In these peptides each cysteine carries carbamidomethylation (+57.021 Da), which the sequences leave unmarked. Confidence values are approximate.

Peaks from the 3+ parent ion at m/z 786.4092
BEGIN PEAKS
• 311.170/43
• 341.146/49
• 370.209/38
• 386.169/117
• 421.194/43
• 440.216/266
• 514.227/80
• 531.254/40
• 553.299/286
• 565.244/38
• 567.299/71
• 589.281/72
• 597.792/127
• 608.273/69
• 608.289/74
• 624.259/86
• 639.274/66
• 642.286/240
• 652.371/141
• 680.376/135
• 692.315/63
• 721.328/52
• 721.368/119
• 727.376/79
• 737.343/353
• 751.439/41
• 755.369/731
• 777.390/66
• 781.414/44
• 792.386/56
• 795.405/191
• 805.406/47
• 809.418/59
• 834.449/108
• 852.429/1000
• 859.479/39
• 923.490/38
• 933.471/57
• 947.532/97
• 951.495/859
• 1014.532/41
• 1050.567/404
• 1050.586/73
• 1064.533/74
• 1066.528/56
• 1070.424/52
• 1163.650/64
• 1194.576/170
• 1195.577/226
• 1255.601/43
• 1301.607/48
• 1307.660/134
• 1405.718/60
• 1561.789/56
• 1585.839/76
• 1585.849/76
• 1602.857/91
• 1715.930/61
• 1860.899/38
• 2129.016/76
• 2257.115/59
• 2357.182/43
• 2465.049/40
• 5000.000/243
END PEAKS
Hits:
#1 DNGVQQIPVNELVVGDLCFIK: 99%
Mods: only the fixed ones; Formula: C104H169N27O33S; Precursor mass error: -1.7 ppm; Explained intensity: 67%; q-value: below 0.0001; Protein: Calcium-transporting ATPase (B3G3X4); Location: 188-208
Explained peaks: 852.429 = b8; 951.495 = b9; 755.369 = b7; 1050.567 = y9; 553.299 = internal PVNEL; 440.216 = internal PVNE; 642.286 = b6; 1195.577 = b11+i; 795.405 = y6; 1194.576 = b11; 652.371 = internal PVNELV; 680.376 = y5; 1307.660 = b12; 386.169 = b4; 1602.857 = y14; 514.227 = b5; 727.376 = a7; 1585.839 = y14-NH3; 567.299 = y4; 777.390 = y6-H2O; 1163.650 = y10; 1715.930 = y15; 933.471 = b9-H2O; 421.194 = internal LCF; 311.170 = internal PVN; 370.209 = internal QQI; 923.490 = a9

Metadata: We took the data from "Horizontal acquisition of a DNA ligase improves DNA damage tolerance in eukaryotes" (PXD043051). Species sampled: Adineta vaga. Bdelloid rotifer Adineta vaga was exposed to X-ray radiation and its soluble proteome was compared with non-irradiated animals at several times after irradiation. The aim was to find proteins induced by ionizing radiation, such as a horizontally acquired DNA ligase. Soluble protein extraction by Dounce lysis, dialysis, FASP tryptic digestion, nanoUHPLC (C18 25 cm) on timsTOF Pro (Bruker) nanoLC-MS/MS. Experimental condition: material: whole animal soluble protein extract. Digestion enzyme: trypsin. The peptides were measured on timsTOF Pro.